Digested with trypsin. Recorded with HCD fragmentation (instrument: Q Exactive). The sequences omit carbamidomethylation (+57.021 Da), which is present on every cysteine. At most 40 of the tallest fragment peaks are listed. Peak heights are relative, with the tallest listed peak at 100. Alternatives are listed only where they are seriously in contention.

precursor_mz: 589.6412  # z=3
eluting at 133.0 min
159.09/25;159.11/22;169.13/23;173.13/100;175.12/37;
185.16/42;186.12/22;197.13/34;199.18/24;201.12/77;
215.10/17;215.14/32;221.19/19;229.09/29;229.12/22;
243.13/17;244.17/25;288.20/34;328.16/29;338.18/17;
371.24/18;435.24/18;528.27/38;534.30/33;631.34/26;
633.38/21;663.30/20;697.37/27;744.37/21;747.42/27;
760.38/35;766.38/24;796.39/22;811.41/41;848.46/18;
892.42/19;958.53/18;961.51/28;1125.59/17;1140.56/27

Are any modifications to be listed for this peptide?
Yes, the peptide bears oxidation on M13.

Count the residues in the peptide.
Residues: 15.

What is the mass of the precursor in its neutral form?
In daltons, 1765.902, from (m/z − 1.00728) × 3.

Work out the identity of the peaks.
a2 173.13; y1 175.12; b2 201.12; y2 288.20; internal NNV 328.16; y3-CH4SO 371.24; y3 435.24; b5 528.27; y4 534.30; y5 697.37; y6-CH4SO 747.42; y6 811.41; y7-CH4SO 848.46; y9 1140.56

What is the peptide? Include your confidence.
SINNVVDITNYVM[+15.9949]LR (confident)

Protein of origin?
Phenylalanine--tRNA ligase beta subunit (pheT, O67620), residues 240 to 254.

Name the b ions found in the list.
b2 and b5.

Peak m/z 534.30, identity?
mz=534.30; ion=y4; description=the last 4 residues (VMLR), charge 1+